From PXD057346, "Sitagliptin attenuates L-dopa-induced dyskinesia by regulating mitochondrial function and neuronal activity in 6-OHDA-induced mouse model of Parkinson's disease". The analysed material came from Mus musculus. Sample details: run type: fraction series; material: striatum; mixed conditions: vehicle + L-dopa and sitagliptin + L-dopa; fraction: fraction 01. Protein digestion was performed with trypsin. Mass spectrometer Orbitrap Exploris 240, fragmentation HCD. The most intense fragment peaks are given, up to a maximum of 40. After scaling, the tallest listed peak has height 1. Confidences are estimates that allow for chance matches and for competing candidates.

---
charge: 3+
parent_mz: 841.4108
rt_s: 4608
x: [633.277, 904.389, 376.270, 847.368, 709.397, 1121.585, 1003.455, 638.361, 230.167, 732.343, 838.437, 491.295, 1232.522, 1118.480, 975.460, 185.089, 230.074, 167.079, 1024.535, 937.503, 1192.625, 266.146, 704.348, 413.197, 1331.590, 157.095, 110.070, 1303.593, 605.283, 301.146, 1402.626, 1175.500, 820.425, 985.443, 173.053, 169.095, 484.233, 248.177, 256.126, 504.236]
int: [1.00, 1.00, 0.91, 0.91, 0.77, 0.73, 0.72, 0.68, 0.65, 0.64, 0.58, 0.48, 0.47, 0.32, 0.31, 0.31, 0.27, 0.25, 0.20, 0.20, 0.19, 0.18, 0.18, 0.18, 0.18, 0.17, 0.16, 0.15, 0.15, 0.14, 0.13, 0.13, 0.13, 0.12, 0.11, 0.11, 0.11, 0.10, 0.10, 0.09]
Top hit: [TMT6plex]-GC[Carbamidomethyl]GEVN[Deamidated]GVNGGVAPSVEAFDK[TMT6plex], probability 99%
PTMs: a TMT 6/10/11-plex tag on the N-terminus, carbamidomethylation on C2, deamidation on N6 and a TMT 6/10/11-plex tag on K21
Precursor error: -16.6 ppm
Bonds covered: 15 of 20
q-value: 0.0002
Protein: Adenylyl cyclase-associated protein 2 (Cap2, Q9CYT6)
Precursor neutral mass: 2521.211 Da
Stretches of unproven order: G1-G3, N9-V12
Marked peaks: int. GV at 157.10, int. PS-H2O at 167.08, int. AP at 169.10, int. N[Deamidated]G at 173.05, int. PS at 185.09, tag ion at 230.17, int. APS at 256.13, y1 at 376.27, int. PSVE at 413.20, int. PSVEA at 484.23, y2 at 491.30, b3 at 504.24, a4 at 605.28, b4 at 633.28, y3 at 638.36, a5 at 704.35, y4 at 709.40, b5 at 732.34, y5-H2O at 820.43, y5 at 838.44, b6 at 847.37, b7 at 904.39, y6 at 937.50, a8 at 975.46, b8-H2O at 985.44, b8 at 1003.46, y7 at 1024.54, y8 at 1121.59, y9 at 1192.63